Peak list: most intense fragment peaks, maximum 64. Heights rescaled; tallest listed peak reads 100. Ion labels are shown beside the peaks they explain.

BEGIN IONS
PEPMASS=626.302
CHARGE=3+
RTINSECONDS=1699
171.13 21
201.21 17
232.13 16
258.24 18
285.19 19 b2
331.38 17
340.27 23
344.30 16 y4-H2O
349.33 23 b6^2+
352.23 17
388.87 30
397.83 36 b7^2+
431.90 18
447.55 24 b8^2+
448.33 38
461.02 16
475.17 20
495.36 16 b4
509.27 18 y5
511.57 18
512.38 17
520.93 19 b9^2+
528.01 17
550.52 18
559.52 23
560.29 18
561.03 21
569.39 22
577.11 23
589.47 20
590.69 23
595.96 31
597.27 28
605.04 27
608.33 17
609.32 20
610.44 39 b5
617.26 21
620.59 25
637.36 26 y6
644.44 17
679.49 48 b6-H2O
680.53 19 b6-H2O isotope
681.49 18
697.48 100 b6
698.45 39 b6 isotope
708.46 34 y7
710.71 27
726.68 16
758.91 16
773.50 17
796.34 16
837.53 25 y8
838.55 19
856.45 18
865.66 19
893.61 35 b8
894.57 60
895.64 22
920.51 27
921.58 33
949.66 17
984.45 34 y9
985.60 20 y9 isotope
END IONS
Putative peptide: RQPLDSPVM(+15.99)EAQM(+15.99)AGSK [0.99]
Chemical formula: C76H129N23O28S2
Explained intensity: 38%
Bond coverage: 10 of 16
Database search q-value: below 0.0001
From protein: MIR domain-containing protein (TGME49_228630, S8GFY7)
Position in protein: 146-162
Observed mass: 1875.884 Da
Residues the ladder does not order: R1-Q2, P3-L4, M13-K17

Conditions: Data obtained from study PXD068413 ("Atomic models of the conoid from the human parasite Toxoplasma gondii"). Organism of origin: Toxoplasma gondii. Digestion was done with trypsin. These spectra were measured on Orbitrap Eclipse. MS2 resolution: low (0.5 m/z tolerance).